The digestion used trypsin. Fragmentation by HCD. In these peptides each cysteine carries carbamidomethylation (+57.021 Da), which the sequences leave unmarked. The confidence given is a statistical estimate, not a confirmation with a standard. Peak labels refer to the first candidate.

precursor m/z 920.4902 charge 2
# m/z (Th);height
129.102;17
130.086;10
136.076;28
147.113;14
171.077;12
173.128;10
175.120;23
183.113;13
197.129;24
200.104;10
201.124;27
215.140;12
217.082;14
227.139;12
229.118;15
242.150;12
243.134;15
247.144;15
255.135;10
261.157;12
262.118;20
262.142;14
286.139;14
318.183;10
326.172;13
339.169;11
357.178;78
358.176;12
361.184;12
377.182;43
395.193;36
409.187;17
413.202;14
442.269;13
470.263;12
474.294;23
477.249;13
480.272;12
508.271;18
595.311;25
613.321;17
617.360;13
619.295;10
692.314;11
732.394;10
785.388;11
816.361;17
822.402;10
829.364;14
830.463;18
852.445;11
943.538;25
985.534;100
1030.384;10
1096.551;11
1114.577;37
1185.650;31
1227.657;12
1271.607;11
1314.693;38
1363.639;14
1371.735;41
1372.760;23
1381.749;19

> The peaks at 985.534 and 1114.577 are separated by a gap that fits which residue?
The residue mass of glutamate (E) is 129.043, which matches the gap of 129.043.

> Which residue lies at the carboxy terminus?
R = arginine.

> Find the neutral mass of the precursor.
1838.966 Da, from (m/z − 1.00728) × 2.

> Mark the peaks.
175.120 is y1; 197.129 is a2; 326.172 is b3; 395.193 is b4-H2O; 413.202 is b4; 595.311 is b6-H2O; 613.321 is b6; 617.360 is y5; 732.394 is y6; 985.534 is y9; 1114.577 is y10; 1227.657 is y11; 1314.693 is y12

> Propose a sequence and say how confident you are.
(pyro)-QITSISIEPGVDIEVTR
Conf.: almost certain

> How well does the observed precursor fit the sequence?
Expected m/z 920.4886; deviation +1.8 ppm.

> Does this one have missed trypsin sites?
Missed sites: 0.

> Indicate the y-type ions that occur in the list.
y1, y5, y6, y9, y10, y11 and y12.